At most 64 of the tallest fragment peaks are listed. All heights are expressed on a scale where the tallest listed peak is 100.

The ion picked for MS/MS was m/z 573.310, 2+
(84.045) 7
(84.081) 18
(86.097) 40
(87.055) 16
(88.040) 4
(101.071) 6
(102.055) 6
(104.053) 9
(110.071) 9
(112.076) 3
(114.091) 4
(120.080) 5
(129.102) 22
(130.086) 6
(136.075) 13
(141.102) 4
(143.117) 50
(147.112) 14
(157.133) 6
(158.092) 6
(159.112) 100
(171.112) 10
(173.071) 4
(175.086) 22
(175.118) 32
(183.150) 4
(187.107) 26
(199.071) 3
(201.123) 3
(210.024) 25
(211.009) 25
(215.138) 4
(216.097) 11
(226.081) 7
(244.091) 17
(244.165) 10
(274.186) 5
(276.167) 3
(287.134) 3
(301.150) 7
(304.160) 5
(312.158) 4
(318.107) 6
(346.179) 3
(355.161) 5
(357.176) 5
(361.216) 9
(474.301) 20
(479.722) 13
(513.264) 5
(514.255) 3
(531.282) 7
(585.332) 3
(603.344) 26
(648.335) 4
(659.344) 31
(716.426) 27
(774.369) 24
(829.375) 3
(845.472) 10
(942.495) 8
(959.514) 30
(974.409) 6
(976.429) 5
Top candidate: SVNELELSVR, 99%
Modifications: none; Molecular formula: C48H84N14O18; Share of listed intensity explained: 51%; Cleavages seen: 8 of 9; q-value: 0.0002; Species: Nitrospira moscoviensis; Measured neutral mass: 1144.605 Da; Order not fixed by the main ion series: S1-V2
Assignments: imm. E-H2O (84.045), imm. L/I (86.097), imm. N (87.055), imm. E (102.055), y1-NH3 (158.092), a2 (159.112), y1 (175.118), b2 (187.107), int. LS (201.123), int. NE-CO (216.097), int. NE-H2O (226.081), int. NE (244.091), y2 (274.186), b3 (301.150), int. NEL (357.176), y3 (361.216), y4 (474.301), y5-H2O (585.332), y5 (603.344), y6 (716.426), y7 (845.472), y8-NH3 (942.495), y8 (959.514)

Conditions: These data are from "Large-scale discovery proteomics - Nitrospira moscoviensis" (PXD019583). Species: Nitrospira moscoviensis. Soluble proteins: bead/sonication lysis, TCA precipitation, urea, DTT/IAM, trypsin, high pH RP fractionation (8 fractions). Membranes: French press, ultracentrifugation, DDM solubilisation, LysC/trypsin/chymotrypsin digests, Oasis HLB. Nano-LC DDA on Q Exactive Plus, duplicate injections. Sample conditions: run type: fraction series; strain: M-1; genome: NZ_CP011801.1; material: cells; medium: NOB mineral salts medium with nitrite; setting: membrane bioreactor, steady state; extract: soluble protein fraction, high pH reversed-phase fractionated; fraction: high pH fraction 3. Proteolytic enzyme: trypsin.